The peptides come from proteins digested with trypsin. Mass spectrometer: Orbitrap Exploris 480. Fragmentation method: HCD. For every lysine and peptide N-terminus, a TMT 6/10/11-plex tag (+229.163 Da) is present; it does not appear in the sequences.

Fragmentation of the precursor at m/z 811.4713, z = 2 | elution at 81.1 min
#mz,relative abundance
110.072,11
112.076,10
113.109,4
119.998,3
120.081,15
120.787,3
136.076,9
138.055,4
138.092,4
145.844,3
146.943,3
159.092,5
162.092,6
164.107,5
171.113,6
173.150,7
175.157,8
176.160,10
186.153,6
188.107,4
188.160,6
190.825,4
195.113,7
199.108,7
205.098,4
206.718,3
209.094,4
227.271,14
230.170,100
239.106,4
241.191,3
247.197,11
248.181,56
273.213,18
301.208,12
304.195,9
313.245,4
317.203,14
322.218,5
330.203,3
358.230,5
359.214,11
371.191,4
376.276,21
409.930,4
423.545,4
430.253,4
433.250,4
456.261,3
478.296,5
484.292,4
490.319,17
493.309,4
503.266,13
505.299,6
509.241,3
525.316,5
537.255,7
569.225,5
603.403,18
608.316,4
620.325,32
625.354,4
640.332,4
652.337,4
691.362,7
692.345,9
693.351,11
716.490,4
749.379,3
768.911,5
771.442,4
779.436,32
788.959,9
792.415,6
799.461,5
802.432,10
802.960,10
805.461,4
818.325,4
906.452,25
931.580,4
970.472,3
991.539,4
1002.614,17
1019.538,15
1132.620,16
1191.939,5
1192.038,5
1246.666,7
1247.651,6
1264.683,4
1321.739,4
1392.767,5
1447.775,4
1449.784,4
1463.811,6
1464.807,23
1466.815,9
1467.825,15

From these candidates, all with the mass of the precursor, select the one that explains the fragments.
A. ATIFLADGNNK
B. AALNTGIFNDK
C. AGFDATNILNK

C = AGFDATNILNK.

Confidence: confident
Labelled peaks:
mz,ion
376.276,y1
490.319,y2
603.403,y3
716.490,y4
931.580,y6
1002.614,y7
1321.739,y10
301.208,b1
358.230,b2
505.299,b3
620.325,b4
691.362,b5
792.415,b6
906.452,b7
1019.538,b8
1132.620,b9
1246.666,b10
273.213,a1
991.539,a8
802.960,precursor-NH3++
120.081,imm F
230.170,tag ion